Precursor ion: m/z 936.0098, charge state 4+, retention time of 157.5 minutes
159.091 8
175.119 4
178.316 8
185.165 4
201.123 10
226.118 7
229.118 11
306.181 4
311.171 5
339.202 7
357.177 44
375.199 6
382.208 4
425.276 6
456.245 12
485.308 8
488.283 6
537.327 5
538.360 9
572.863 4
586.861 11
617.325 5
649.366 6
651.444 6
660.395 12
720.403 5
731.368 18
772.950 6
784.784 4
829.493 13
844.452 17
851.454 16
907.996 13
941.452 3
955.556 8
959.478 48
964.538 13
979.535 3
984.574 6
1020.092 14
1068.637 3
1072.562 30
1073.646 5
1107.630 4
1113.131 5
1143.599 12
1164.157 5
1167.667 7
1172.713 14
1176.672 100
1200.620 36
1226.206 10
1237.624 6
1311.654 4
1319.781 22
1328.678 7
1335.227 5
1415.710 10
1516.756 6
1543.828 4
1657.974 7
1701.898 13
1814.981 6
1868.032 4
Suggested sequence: LVKPHGLSLAGVFPQLPNVAWTSQGAIDINELAER (firm, 99%)
Calculated monoisotopic mass: 3740.0050 Da; Bonds covered: 20 of 34
What each peak is:
159.091 8 imm(W)
175.119 4 y1
178.316 8 ?
185.165 4 a2
201.123 10 internal LS
226.118 7 internal PQ
229.118 11 internal ID
306.181 4 ?
311.171 5 internal PNV
339.202 7 internal PQL
357.177 44 internal INE
375.199 6 y3
382.208 4 internal PNVA
425.276 6 ?
456.245 12 internal IDIN
485.308 8 ?
488.283 6 y4
537.327 5 b11^2+
538.360 9 ?
572.863 4 ?
586.861 11 b12^2+
617.325 5 y5
649.366 6 internal PQLPNV
651.444 6 ?
660.395 12 b13^2+
720.403 5 ?
731.368 18 y6
772.950 6 b15^2+
784.784 4 ?
829.493 13 b16^2+
844.452 17 y7
851.454 16 ?
907.996 13 ?
941.452 3 ?
955.556 8 ?
959.478 48 y8
964.538 13 ?
979.535 3 ?
984.574 6 b19^2+
1020.092 14 b20^2+
1068.637 3 ?
1072.562 30 y9
1073.646 5 b11
1107.630 4 ?
1113.131 5 b21^2+
1143.599 12 y10
1164.157 5 ?
1167.667 7 ?
1172.713 14 b12
1176.672 100 ?
1200.620 36 y11
1226.206 10 ?
1237.624 6 ?
1311.654 4 y12-17
1319.781 22 b13
1328.678 7 y12
1335.227 5 b26^2+
1415.710 10 y13
1516.756 6 y14
1543.828 4 ?
1657.974 7 b16
1701.898 13 ?
1814.981 6 ?
1868.032 4 ?

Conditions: Sample conditions: organism: Homo sapiens; method: Orbitrap Fusion Lumos, trypsin digest, EThcD. Cleavage enzyme: trypsin. Ion dissociation was performed by HCD.